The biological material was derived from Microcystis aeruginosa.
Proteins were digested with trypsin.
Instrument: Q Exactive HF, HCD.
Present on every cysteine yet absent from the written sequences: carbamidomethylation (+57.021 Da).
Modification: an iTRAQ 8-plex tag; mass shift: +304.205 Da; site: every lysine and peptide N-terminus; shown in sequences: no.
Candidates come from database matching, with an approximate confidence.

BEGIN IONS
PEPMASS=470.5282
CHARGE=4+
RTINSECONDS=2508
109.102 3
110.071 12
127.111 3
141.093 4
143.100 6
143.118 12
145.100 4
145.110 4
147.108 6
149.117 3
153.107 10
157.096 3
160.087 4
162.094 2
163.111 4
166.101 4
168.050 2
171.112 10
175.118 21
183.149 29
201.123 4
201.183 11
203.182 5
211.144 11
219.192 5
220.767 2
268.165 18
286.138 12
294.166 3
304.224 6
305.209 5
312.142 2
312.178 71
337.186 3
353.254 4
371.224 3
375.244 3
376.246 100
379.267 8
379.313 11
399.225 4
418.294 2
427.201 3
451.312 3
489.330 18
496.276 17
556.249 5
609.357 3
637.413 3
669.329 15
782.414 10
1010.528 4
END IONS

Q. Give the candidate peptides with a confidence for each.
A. AIPLGIDIIIEDHR
ID confidence: 99%

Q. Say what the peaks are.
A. H immonium (110.07) | internal-LG-CO (143.12) | internal-LG (171.11) | y_1 (175.12) | internal-IP-CO (183.15) | internal-IP (211.14) | internal-PLG (268.17) | internal-GID (286.14) | y_2-H2O (294.17) | y_2 (312.18) | b_1 (376.25) | internal-LGID (399.23) | y_3 (427.20) | b_2 (489.33) | internal-PLGID (496.28) | y_4 (556.25) | internal-PLGIDI (609.36) | y_5 (669.33) | y_6 (782.41) | y_8 (1010.53)

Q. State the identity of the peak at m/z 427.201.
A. m/z 427.201 is y_3: the last 3 residues (DHR), charge 1+.

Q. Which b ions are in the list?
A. b1 and b2.

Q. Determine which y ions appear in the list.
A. y1, y2, y3, y4, y5, y6 and y8.

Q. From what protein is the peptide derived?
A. Glycine dehydrogenase (decarboxylating) (gcvP, B0JQ00), residues 205 to 218.